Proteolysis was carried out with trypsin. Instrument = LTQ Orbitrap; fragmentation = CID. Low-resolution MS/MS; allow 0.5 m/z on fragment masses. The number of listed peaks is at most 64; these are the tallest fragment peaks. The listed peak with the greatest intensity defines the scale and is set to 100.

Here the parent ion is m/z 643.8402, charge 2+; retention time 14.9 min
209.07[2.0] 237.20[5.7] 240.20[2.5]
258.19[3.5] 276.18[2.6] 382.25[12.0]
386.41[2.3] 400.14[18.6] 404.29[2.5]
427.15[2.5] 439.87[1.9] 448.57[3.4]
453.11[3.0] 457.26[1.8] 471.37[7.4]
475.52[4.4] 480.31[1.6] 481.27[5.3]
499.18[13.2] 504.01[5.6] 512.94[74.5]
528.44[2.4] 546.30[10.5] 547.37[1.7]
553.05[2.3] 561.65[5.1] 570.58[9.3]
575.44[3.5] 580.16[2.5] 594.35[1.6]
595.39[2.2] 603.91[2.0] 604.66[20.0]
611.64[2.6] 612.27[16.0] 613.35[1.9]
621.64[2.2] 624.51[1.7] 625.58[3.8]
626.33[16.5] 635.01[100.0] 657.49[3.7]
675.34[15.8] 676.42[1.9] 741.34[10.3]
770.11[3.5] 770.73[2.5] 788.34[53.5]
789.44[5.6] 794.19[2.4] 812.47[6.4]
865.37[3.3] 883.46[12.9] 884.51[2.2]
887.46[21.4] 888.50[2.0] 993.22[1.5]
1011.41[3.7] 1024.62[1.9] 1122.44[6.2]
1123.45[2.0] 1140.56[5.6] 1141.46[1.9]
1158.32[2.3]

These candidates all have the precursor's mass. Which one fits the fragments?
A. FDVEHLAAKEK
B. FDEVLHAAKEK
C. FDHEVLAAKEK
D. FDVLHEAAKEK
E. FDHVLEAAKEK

E - FDHVLEAAKEK. b and y ion matches: 12 for A, 14 for B, 14 for C, 14 for D and 18 for E.

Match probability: 99%
Labelled peaks:
635.01,parent-H2O²⁺
512.94,y9²⁺
788.34,y7
887.46,y8
400.14,b3
612.27,b5
675.34,y6
499.18,b4
883.46,b8
382.25,b3-H2O
546.30,y5
741.34,b6
570.58,y10²⁺
812.47,b7
789.44,y7 iso1
1140.56,b10
481.27,b4-H2O
1011.41,b9
258.19,y2-H2O
865.37,b8-H2O
276.18,y2
404.29,y3
884.51,b8 iso1
888.50,y8 iso1
613.35,b5 iso1
676.42,y6 iso1
1141.46,b10 iso1
547.37,y5 iso1